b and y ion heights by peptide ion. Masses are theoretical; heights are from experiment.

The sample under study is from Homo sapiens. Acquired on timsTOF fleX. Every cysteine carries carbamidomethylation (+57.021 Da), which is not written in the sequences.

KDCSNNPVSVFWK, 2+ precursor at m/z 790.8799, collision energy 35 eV
- 333.192 100 [y2]
- 480.261 78 [y3]
- 491.192 75 [b4]
- 579.329 29 [y4]
- 605.235 50 [b5]
- 666.361 58 [y5]
- 719.278 26 [b6]
- 862.482 56 [y7]
- 915.399 42 [b8]
- 1002.431 39 [b9]
- 1101.499 91 [b10]
- 1248.568 70 [b11]
- 1337.631 81 [y11]
- 1452.658 24 [y12]

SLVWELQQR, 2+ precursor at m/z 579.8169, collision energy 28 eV
- 303.178 72 [y2]
- 431.236 41 [y3]
- 486.271 100 [b4]
- 544.320 58 [y4]
- 615.314 76 [b5]
- 673.363 39 [y5]
- 859.442 57 [y6]
- 958.510 32 [y7]

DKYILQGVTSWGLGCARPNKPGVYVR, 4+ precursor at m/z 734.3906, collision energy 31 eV
- 345.700 51 [y6^2+]
- 381.213 44 [b6^2+]
- 407.193 48 [b3]
- 520.277 17 [b4]
- 593.341 25 [y5]
- 633.361 35 [b5]
- 674.848 45 [b12^2+]
- 690.393 50 [y6]
- 737.391 88 [y13^2+]
- 759.901 51 [b14^2+]
- 761.419 47 [b6]
- 793.933 15 [y14^2+]
- 818.441 64 [b7]
- 822.444 100 [y15^2+]
- 915.483 45 [y16^2+]
- 917.509 41 [b8]
- 958.999 47 [y17^2+]
- 1009.523 41 [y18^2+]
- 1059.033 42 [b19^2+]
- 1105.589 28 [b10]
- 1151.597 46 [y21^2+]
- 1348.690 7 [b12]

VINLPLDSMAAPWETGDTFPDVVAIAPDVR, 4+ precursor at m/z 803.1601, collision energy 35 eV
- 274.187 45 [y2]
- 440.287 100 [b4]
- 486.267 86 [y4]
- 557.304 43 [y5]
- 576.325 60 [y11^2+]
- 670.388 73 [y6]
- 741.425 89 [y7]
- 765.451 22 [b7]
- 836.931 65 [y16^2+]
- 840.494 88 [y8]
- 852.483 52 [b8]
- 983.523 80 [b9]
- 994.492 70 [y18^2+]
- 1043.018 48 [y19^2+]
- 1054.560 54 [b10]
- 1054.589 38 [y10]
- 1125.597 19 [b11]
- 1151.642 37 [y11]

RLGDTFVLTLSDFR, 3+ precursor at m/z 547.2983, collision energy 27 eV
- 322.187 39 [y2]
- 345.682 53 [b6^2+]
- 395.216 100 [b7^2+]
- 437.214 37 [y3]
- 442.241 45 [b4]
- 502.282 85 [b9^2+]
- 524.246 43 [y4]
- 543.289 37 [b5]
- 637.330 72 [y5]
- 690.357 81 [b6]
- 738.378 59 [y6]
- 789.425 39 [b7]
- 851.462 51 [y7]
- 902.509 68 [b8]
- 950.531 6 [y8]
- 1003.557 24 [b9]

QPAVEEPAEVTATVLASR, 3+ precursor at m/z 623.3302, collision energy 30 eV
- 446.272 32 [y4]
- 545.341 45 [y5]
- 607.841 43 [y12^2+]
- 646.388 98 [y6]
- 654.309 72 [b6]
- 717.425 67 [y7]
- 818.473 100 [y8]
- 822.399 64 [b8]
- 917.541 32 [y9]
- 951.442 53 [b9]
- 1046.584 17 [y10]
- 1050.510 28 [b10]
- 1151.558 32 [b11]

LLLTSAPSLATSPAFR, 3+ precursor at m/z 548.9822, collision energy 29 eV
- 227.175 55 [b2]
- 245.642 66 [y4^2+]
- 340.259 46 [b3]
- 441.307 37 [b4]
- 490.277 40 [y4]
- 523.785 53 [y10^2+]
- 528.339 55 [b5]
- 559.304 100 [y11^2+]
- 577.309 50 [y5]
- 599.376 75 [b6]
- 678.357 91 [y6]
- 696.429 30 [b7]
- 749.394 75 [y7]
- 783.461 57 [b8]
- 862.478 6 [y8]
- 896.545 22 [b9]
- 949.510 17 [y9]
- 967.582 40 [b10]
- 1046.563 29 [y10]
- 1117.600 34 [y11]

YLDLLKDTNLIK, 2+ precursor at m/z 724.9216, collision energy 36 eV
- 260.197 47 [y2]
- 392.182 35 [b3]
- 487.324 76 [y4]
- 505.266 43 [b4]
- 588.372 100 [y5]
- 618.350 54 [b5]
- 703.398 95 [y6]
- 831.493 35 [y7]
- 944.578 26 [y8]
- 1057.662 43 [y9]
- 1189.646 28 [b10]
- 1302.730 36 [b11]

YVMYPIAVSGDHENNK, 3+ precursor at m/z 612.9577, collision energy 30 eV
- 263.139 40 [b2]
- 378.667 39 [y6^2+]
- 394.180 41 [b3]
- 504.241 30 [y4]
- 535.747 79 [y10^2+]
- 640.815 37 [y12^2+]
- 641.300 8 [y5]
- 722.347 100 [y13^2+]
- 787.867 41 [y14^2+]
- 788.859 65 [b14^2+]
- 813.349 26 [y7]
- 837.401 45 [y15^2+]
- 838.417 37 [b7]
- 900.381 30 [y8]
- 999.449 32 [y9]
- 1070.486 26 [y10]
- 1183.570 30 [y11]
- 1280.623 18 [y12]

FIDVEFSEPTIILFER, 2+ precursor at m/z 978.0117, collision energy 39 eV
- 261.160 100 [b2]
- 376.187 91 [b3]
- 475.255 55 [b4]
- 564.314 70 [y4]
- 604.298 91 [b5]
- 677.398 67 [y5]
- 751.366 92 [b6]
- 790.482 86 [y6]
- 838.398 73 [b7]
- 967.441 29 [b8]
- 988.583 92 [y8]
- 1117.625 56 [y9]
- 1204.657 81 [y10]
- 1351.726 61 [y11]
- 1480.768 75 [y12]
- 1694.864 22 [y14]

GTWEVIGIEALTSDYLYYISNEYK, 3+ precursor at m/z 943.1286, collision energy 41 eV
- 474.198 75 [b4]
- 540.256 90 [y8^2+]
- 553.262 10 [y4]
- 573.267 81 [b5]
- 640.294 41 [y5]
- 686.351 100 [b6]
- 735.843 75 [y11^2+]
- 743.372 48 [b7]
- 753.378 62 [y6]
- 856.456 29 [b8]
- 886.425 47 [y14^2+]
- 916.441 48 [y7]
- 985.499 57 [b9]
- 1043.007 48 [y17^2+]
- 1056.536 47 [b10]
- 1071.517 41 [y18^2+]
- 1079.504 47 [y8]
- 1169.620 67 [b11]
- 1177.594 62 [y20^2+]
- 1192.589 38 [y9]
- 1472.727 52 [b14]
- 1658.758 30 [y13]

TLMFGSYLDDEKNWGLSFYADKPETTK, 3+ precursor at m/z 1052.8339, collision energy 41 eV
- 215.139 87 [b2]
- 346.180 87 [b3]
- 493.248 71 [b4]
- 526.767 100 [y9^2+]
- 550.269 43 [b5]
- 575.304 87 [y5]
- 600.301 50 [y10^2+]
- 637.301 58 [b6]
- 643.817 74 [y11^2+]
- 703.398 97 [y6]
- 728.870 10 [y13^2+]
- 800.365 38 [b7]
- 818.425 47 [y7]
- 821.909 39 [y14^2+]
- 889.463 70 [y8]
- 913.449 63 [b8]
- 979.454 22 [b17^2+]
- 1007.499 44 [y17^2+]
- 1028.476 21 [b9]
- 1052.526 80 [y9]
- 1052.988 61 [b18^2+]
- 1065.013 45 [y18^2+]
- 1122.526 45 [y19^2+]
- 1134.520 71 [b19^2+]
- 1143.503 23 [b10]
- 1170.038 40 [b20^2+]
- 1179.068 9 [y20^2+]
- 1199.594 26 [y10]
- 1227.552 44 [b21^2+]
- 1260.600 40 [y21^2+]
- 1286.626 34 [y11]
- 1304.116 63 [y22^2+]
- 1332.627 72 [y23^2+]
- 1404.647 43 [b24^2+]
- 1406.161 66 [y24^2+]
- 1456.732 46 [y13]
- 1471.681 50 [y25^2+]

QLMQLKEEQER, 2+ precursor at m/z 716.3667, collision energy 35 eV
- 373.190 51 [b3]
- 432.220 100 [y3]
- 501.249 24 [b4]
- 561.263 37 [y4]
- 614.333 35 [b5]
- 690.305 40 [y5]
- 742.428 19 [b6]
- 818.400 42 [y6]
- 871.471 32 [b7]
- 931.484 26 [y7]
- 1000.513 26 [b8]
- 1059.543 28 [y8]
- 1190.583 54 [y9]

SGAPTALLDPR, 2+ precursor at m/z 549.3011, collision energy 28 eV
- 272.172 96 [y2]
- 387.199 43 [y3]
- 485.235 72 [b6]
- 598.320 49 [b7]
- 613.367 36 [y5]
- 684.404 37 [y6]
- 785.452 100 [y7]
- 826.430 98 [b9]
- 882.504 33 [y8]